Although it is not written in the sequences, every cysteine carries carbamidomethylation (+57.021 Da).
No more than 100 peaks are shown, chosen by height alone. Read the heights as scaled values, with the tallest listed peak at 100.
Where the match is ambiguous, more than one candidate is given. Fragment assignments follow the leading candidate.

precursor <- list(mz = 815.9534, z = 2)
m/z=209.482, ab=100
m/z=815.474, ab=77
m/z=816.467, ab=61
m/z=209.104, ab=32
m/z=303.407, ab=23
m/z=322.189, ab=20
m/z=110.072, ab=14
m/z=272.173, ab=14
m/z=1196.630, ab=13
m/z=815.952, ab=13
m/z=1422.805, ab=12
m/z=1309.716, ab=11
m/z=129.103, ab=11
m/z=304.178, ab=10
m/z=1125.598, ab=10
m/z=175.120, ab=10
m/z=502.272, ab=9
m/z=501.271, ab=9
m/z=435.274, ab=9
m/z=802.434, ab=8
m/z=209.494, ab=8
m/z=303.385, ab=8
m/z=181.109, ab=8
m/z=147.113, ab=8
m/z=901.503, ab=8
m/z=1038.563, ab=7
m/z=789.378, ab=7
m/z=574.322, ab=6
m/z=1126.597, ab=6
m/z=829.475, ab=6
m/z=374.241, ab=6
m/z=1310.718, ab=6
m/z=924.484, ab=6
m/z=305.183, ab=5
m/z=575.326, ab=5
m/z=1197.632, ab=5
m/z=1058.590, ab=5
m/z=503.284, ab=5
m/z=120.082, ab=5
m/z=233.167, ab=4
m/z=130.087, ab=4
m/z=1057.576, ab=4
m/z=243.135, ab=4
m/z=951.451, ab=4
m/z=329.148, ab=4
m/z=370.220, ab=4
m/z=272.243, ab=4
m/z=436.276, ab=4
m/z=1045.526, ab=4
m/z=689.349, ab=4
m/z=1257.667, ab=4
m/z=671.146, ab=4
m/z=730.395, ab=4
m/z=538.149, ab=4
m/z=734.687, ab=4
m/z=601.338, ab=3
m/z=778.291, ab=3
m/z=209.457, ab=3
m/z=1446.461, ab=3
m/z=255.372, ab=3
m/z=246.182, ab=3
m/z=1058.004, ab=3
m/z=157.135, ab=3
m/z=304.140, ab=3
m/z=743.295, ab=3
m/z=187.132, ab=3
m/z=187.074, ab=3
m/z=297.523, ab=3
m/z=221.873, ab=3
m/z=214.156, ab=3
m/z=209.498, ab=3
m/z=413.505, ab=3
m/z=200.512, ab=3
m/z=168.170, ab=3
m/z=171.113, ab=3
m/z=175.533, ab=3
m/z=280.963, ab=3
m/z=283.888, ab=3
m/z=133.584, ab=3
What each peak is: 147.113 = y1 +K | 246.182 = y2 +V | 374.241 = y3 +Q | 503.284 = y4 +E | 574.322 = y5 +A | 689.349 = y6 +D | 802.434 = y7 +L | 901.503 = y8 +V | 1038.563 = y9 +H | 1125.598 = y10 +S | 1196.630 = y11 +A | 1309.716 = y12 +L | 1422.805 = y13 +I | 209.104 = b2 +HA | 322.189 = b3 +I | 435.274 = b4 +L | 829.475 = b8 | 1057.576 = b10 +LD | 1257.667 = b12 +AE | 129.103 = y1-18 | 130.087 = y1-17 | 304.178 = b3-18 | 181.109 = a2 | 815.952 = p^2 | 329.148 = internal-AEQ | 110.072 = immonium H | 436.276 = b4 M+1 | 1126.597 = y10 M+1 | 1197.632 = y11 M+1 | 1310.718 = y12 M+1
Possible peptides:
- HAILASHVLDAEQVK (confidence 0.99)
Elemental formula: C72H119N21O22
Calculated mass: 1629.8839 Da
Precursor error: +5.1 ppm
Bonds covered: 13 of 14

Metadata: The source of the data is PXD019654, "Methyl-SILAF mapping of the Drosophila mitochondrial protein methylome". This one is from Drosophila melanogaster. Protease used: trypsin. Acquired with HCD fragmentation.